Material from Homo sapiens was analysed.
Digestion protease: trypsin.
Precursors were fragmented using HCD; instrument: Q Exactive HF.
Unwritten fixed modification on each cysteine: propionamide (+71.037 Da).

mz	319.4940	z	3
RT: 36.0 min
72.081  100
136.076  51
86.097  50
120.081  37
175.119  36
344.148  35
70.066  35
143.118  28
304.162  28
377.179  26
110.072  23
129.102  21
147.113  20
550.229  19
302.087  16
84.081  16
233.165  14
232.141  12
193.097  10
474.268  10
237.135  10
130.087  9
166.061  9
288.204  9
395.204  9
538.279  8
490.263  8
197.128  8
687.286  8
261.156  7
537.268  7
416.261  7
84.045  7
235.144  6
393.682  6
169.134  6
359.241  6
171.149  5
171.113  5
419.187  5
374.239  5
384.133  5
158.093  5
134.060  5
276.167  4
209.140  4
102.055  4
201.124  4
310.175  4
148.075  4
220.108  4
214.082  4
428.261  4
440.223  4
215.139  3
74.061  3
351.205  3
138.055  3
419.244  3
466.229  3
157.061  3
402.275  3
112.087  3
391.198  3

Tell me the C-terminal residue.
It is arginine (R).

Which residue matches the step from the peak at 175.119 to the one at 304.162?
Here the gap is 129.043, a match for glutamate (E) with its residue mass of 129.043.

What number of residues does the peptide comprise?
8 residues long.

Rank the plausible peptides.
* AVVHMDER | secure

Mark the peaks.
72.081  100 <immonium V>
136.076  51 <unknown>
86.097  50 <unknown>
120.081  37 <unknown>
175.119  36 <y(1)>
344.148  35 <y(5)++>
70.066  35 <unknown>
143.118  28 <a(2)>
304.162  28 <y(2)>
377.179  26 <unknown>
110.072  23 <immonium H>
129.102  21 <unknown>
147.113  20 <unknown>
550.229  19 <y(4)>
302.087  16 <unknown>
84.081  16 <unknown>
233.165  14 <unknown>
232.141  12 <unknown>
193.097  10 <unknown>
474.268  10 <unknown>
237.135  10 <unknown>
130.087  9 <unknown>
166.061  9 <unknown>
288.204  9 <unknown>
395.204  9 <unknown>
538.279  8 <b(5)>
490.263  8 <unknown>
197.128  8 <unknown>
687.286  8 <y(5)>
261.156  7 <unknown>
537.268  7 <unknown>
416.261  7 <unknown>
84.045  7 <immonium E-H2O>
235.144  6 <unknown>
393.682  6 <y(6)++>
169.134  6 <unknown>
359.241  6 <unknown>
171.149  5 <unknown>
171.113  5 <b(2)>
419.187  5 <y(3)>
374.239  5 <unknown>
384.133  5 <int(HMD)>
158.093  5 <y(1)-NH3>
134.060  5 <unknown>
276.167  4 <unknown>
209.140  4 <unknown>
102.055  4 <immonium E>
201.124  4 <unknown>
310.175  4 <unknown>
148.075  4 <unknown>
220.108  4 <unknown>
214.082  4 <unknown>
428.261  4 <unknown>
440.223  4 <unknown>
215.139  3 <unknown>
74.061  3 <unknown>
351.205  3 <unknown>
138.055  3 <unknown>
419.244  3 <unknown>
466.229  3 <unknown>
157.061  3 <unknown>
402.275  3 <unknown>
112.087  3 <immonium R-NH3>
391.198  3 <unknown>